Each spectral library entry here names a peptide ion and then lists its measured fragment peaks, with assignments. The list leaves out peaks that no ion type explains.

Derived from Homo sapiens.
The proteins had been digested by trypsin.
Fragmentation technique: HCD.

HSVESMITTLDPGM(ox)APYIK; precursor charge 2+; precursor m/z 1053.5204
BEGIN PEAKS
m/z 110.072 I 10 "imm H"
m/z 129.103 I 3 "y1-H2O"
m/z 136.076 I 2 "imm Y"
m/z 147.113 I 3 "y1"
m/z 225.099 I 18 "b2"
m/z 260.198 I 3 "y2"
m/z 261.125 I 3 "int(PY)"
m/z 324.167 I 7 "b3"
m/z 453.210 I 14 "b4"
m/z 520.317 I 24 "y4"
m/z 522.232 I 4 "b5-H2O"
m/z 540.245 I 7 "b5"
m/z 591.350 I 9 "y5"
m/z 653.267 I 14 "b6-H2O"
m/z 671.284 I 21 "b6"
m/z 756.372 I 3 "a7"
m/z 766.359 I 8 "b7-H2O"
m/z 784.368 I 31 "b7"
m/z 828.463 I 23 "y8-CH4SO"
m/z 867.405 I 8 "b8-H2O"
m/z 885.417 I 11 "b8"
m/z 892.463 I 100 "y8"
m/z 943.496 I 2 "y9-CH4SO"
m/z 968.450 I 8 "b9-H2O"
m/z 986.471 I 8 "b9"
m/z 1007.481 I 15 "y9"
m/z 1021.526 I 18 "prec-CH4SO(2+)"
m/z 1044.514 I 19 "prec-H2O(2+)"
m/z 1081.543 I 9 "b10-H2O"
m/z 1099.548 I 12 "b10"
m/z 1120.591 I 12 "y10"
m/z 1196.563 I 8 "b11-H2O"
m/z 1214.577 I 68 "b11"
m/z 1221.620 I 15 "y11"
m/z 1322.678 I 23 "y12"
m/z 1435.756 I 10 "y13"
m/z 1566.778 I 4 "y14"
m/z 1586.725 I 5 "b15"
m/z 1653.812 I 7 "y15"
m/z 1881.946 I 4 "y17"
END PEAKS
Confidence: 0.99

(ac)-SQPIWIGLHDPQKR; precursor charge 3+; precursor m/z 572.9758
BEGIN PEAKS
m/z 110.071 I 8 "imm H"
m/z 130.050 I 5 "b1"
m/z 159.091 I 18 "imm W"
m/z 175.119 I 14 "y1"
m/z 183.149 I 26 "int(PI-CO)"
m/z 211.144 I 13 "int(PI)"
m/z 240.097 I 44 "b2-H2O"
m/z 258.108 I 3 "b2"
m/z 264.666 I 4 "y4(2+)"
m/z 272.175 I 7 "int(IW-CO)"
m/z 300.171 I 5 "int(IW)"
m/z 390.709 I 7 "y6(2+)"
m/z 397.222 I 21 "int(PIW)"
m/z 466.751 I 3 "y8-H2O(2+)"
m/z 475.762 I 20 "y8(2+)"
m/z 487.276 I 26 "y12(3+)"
m/z 510.312 I 4 "y4-H2O"
m/z 528.324 I 61 "y4"
m/z 532.303 I 18 "y9(2+)"
m/z 567.328 I 5 "int(PIWIG)"
m/z 616.831 I 6 "y10-NH3(2+)"
m/z 625.343 I 58 "y10(2+)"
m/z 643.352 I 12 "y5"
m/z 680.407 I 4 "int(PIWIGL)"
m/z 681.883 I 18 "y11(2+)"
m/z 721.407 I 3 "y12-H2O(2+)"
m/z 730.409 I 100 "y12(2+)"
m/z 780.408 I 16 "y6"
m/z 785.925 I 12 "y13-NH3(2+)"
m/z 932.499 I 15 "y8-H2O"
m/z 950.515 I 27 "y8"
m/z 1063.601 I 10 "y9"
m/z 1249.680 I 6 "y10"
END PEAKS
Confidence: 0.99